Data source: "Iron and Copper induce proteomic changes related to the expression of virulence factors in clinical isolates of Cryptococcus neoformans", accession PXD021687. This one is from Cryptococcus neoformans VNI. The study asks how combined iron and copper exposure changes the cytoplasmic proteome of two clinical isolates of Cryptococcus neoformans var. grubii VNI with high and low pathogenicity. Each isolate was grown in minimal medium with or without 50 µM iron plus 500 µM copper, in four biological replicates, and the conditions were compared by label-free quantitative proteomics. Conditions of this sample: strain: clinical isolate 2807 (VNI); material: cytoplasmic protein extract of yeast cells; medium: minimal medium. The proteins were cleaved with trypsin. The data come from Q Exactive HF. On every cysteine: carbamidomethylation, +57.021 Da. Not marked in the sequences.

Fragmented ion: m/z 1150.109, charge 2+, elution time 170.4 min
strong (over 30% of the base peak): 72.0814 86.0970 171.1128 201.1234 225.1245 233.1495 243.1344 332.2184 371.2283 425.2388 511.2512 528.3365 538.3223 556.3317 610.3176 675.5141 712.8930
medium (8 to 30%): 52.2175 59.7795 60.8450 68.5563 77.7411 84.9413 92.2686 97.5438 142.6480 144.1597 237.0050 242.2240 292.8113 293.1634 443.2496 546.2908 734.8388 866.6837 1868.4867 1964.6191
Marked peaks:
mz,ion
556.3317,b5+
538.3223,b5-H2O+
233.1495,y2+
425.2388,b4-H2O+
332.2184,y3+
511.2512,int. PGDAVA
243.1344,b2+
86.0970,L/I immonium
371.2283,int. AVVT
528.3365,a5+
72.0814,V immonium
225.1245,b2-H2O+
443.2496,b4+
Putative peptide: LELSLPAEFATGEPGDAVAVVTL, toss-up
Measured neutral mass: 2298.203 Da